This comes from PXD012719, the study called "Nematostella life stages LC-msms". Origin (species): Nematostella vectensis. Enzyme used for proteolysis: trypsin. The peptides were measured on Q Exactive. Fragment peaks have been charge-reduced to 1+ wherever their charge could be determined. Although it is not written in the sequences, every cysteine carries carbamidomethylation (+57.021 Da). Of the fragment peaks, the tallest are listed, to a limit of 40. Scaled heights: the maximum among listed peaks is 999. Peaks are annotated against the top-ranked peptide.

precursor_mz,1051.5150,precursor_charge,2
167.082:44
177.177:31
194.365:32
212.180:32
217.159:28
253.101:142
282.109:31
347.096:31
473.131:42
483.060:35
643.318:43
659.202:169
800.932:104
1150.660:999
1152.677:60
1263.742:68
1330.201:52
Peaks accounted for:
* 643.318 = y5
* 1150.660 = y10
* 1263.742 = y11
* 473.131 = b4-NH3
* 659.202 = b6-NH3
Best hit: QMDDEGYIPIALIASFYR
Certainty: 60%